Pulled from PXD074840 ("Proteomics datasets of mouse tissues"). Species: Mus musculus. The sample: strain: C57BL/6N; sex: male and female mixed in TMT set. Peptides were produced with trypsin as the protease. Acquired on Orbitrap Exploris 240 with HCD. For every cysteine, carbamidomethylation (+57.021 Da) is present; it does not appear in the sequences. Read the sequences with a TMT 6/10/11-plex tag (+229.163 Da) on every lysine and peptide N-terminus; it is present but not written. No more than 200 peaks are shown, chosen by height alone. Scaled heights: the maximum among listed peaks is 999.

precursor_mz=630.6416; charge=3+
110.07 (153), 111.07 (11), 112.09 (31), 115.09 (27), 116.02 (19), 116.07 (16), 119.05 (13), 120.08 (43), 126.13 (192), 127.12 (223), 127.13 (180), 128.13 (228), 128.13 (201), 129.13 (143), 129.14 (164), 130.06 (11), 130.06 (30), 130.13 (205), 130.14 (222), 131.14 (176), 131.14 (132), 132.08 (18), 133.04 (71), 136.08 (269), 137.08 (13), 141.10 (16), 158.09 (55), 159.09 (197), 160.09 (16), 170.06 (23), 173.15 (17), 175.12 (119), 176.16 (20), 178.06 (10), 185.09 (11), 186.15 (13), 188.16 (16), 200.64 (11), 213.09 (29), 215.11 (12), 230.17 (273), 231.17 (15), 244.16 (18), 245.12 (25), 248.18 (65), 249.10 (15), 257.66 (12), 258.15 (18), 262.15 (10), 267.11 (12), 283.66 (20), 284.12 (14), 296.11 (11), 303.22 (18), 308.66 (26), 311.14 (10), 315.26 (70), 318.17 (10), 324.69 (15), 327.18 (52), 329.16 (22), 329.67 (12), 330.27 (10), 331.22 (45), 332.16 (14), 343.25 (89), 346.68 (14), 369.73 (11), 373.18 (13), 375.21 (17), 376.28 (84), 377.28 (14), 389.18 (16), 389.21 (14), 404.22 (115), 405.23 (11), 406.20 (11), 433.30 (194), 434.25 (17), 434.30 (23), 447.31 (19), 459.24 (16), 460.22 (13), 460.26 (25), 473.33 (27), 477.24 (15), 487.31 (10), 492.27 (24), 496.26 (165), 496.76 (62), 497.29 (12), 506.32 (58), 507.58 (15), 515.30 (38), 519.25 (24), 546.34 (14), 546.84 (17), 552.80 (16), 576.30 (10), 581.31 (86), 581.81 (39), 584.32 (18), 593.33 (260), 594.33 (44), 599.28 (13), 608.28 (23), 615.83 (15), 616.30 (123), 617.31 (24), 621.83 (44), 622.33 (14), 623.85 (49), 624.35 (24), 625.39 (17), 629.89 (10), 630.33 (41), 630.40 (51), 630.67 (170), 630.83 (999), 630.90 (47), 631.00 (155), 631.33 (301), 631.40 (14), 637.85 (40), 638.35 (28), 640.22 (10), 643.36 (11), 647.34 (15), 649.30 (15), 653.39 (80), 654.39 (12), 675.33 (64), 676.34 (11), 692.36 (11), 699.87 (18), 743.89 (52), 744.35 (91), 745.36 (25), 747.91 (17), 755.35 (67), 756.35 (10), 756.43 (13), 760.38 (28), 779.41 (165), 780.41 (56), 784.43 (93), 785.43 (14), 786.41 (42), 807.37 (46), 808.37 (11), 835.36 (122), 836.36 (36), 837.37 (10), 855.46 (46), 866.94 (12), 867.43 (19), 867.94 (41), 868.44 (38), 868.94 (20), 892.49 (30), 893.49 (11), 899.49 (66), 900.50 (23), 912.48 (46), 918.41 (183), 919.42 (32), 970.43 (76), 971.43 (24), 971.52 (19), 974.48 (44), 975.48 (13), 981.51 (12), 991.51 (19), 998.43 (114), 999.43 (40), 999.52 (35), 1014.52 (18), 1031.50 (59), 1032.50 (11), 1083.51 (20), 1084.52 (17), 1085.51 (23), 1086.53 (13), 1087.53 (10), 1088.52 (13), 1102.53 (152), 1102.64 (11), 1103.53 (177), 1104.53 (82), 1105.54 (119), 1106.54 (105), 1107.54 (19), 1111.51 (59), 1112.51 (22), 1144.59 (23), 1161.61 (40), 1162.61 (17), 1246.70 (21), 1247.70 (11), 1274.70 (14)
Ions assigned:
| m/z | ion |
|---|---|
| 376.28 | y1 +K |
| 433.30 | y2 +G |
| 593.33 | y3 +C |
| 779.41 | y4 +W |
| 892.49 | y5 +L |
| 331.22 | b1 +T |
| 515.30 | b3 +PS |
| 675.33 | b4 +C |
| 835.36 | b5 +C |
| 998.43 | b6 +Y |
| 1111.51 | b7 +L |
| 576.30 | y3-NH3 |
| 497.29 | b3-H2O |
| 303.22 | a1 |
| 487.31 | a3 |
| 647.34 | a4 |
| 807.37 | a5 |
| 970.43 | a6 |
| 1083.51 | a7 |
| 133.04 | imm C(cam) |
| 136.08 | imm Y |
| 159.09 | imm W |
| 230.17 | whole tag |
| 126.13 | reporter |
| 127.12 | reporter |
| 127.13 | reporter |
| 128.13 | reporter |
| 128.13 | reporter |
| 129.13 | reporter |
| 129.14 | reporter |
| 130.13 | reporter |
| 130.14 | reporter |
| 131.14 | reporter |
| 131.14 | reporter |
| 137.08 | imm Y 13C |
| 160.09 | imm W 13C |
| 231.17 | whole tag 13C |
| 377.28 | y1 13C |
| 434.30 | y2 13C |
| 594.33 | y3 13C |
| 676.34 | b4 13C |
| 780.41 | y4 13C |
| 808.37 | a5 13C |
| 836.36 | b5 13C |
| 837.37 | b5 13C2 |
| 893.49 | y5 13C |
| 971.43 | a6 13C |
| 999.43 | b6 13C |
| 1084.52 | a7 13C |
| 1112.51 | b7 13C |
Candidate peptides: {"TPSCCYLWCGK": 0.99}
Modified residues: only the fixed ones
Explained intensity: 41%
Protein: Villin-1 (Vil1, Q62468)
Residues: 550-560
Taxon: Mus musculus
Order not fixed by the main ion series: P2-S3